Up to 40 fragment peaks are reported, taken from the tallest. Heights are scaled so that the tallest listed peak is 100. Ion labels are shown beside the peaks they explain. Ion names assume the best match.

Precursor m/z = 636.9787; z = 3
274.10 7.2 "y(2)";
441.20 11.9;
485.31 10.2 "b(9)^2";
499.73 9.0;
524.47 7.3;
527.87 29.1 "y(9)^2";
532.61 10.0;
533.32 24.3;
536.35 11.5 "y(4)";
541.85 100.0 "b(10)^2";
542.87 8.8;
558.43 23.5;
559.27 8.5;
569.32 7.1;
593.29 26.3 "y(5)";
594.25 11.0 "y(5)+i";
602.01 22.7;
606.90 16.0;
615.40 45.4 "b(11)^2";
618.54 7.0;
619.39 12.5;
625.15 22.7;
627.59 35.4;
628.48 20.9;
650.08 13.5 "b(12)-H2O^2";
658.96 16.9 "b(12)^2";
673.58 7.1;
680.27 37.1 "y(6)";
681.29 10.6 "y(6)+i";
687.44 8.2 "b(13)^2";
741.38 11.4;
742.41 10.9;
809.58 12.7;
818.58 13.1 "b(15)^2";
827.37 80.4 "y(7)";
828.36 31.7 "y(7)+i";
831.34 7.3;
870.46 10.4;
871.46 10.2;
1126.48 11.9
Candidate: SSQLHSSQNIFSGFDVR
Probability: 0.90
Formula: C82H125N25O28; Calculated monoisotopic mass: 1907.9126 Da; Precursor mass error: +0.9 ppm; Explained intensity: 58%; Stretches of unproven order: S1-Q8, F14-D15, V16-R17

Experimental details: Proteins were proteolysed with trypsin. Precursors were fragmented using CID. Fragment masses are of low resolution, good to about 0.5 m/z.